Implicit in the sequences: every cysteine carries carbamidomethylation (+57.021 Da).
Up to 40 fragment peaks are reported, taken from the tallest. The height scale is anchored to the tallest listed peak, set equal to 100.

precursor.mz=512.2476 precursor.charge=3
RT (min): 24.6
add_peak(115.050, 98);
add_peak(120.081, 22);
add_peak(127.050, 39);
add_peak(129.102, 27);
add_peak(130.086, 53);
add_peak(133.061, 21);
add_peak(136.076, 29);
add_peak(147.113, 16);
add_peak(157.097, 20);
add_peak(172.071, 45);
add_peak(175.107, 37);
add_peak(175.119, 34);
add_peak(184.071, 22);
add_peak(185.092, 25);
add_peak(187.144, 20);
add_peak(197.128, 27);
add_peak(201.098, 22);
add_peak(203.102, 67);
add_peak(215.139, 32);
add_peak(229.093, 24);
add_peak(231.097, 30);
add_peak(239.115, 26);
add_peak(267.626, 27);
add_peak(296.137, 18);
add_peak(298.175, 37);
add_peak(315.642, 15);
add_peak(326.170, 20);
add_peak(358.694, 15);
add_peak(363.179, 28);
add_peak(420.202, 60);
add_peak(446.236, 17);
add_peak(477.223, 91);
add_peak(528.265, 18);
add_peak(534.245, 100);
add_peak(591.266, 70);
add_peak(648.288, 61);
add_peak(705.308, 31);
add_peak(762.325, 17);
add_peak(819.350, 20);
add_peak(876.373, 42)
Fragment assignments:
ion	m/z
internal GG	115.05
internal GGG	172.07
a2+	175.11
y1+	175.12
b2-H2O+	185.09
internal TI-CO	187.14
internal TI-H2O	197.13
b2+	203.10
internal TI	215.14
internal GGGG	229.09
internal TE	231.10
y5++	239.12
y6++	267.63
y7++	296.14
b3-H2O+	298.18
y3+	363.18
y4+	420.20
y5+	477.22
b5-H2O+	528.27
y6+	534.25
y7+	591.27
y8+	648.29
y9+	705.31
y10+	762.33
y11+	819.35
y12+	876.37
Peptide: TTITELGGGGGGGGGGMR
Confidence: 0.99
Molecular formula: C60H103N21O24S; Calculated monoisotopic mass: 1533.7206 Da; Precursor error: +0.3 ppm; Cleavages seen: 12 of 17; From protein: Fibrinogen alpha chain (LOC106578169, A0A1S3N9Y0); Protein positions: 310-327; Measured neutral mass: 1533.721 Da; Order not fixed by the main ion series: I3-L6, G16-M17

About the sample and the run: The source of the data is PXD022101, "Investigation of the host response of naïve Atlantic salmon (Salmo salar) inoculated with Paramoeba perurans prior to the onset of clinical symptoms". Organism of origin: Salmo salar. The sample: material: blood serum. The peptides result from digestion with trypsin. Fragment spectra were generated by HCD and measured on Q Exactive.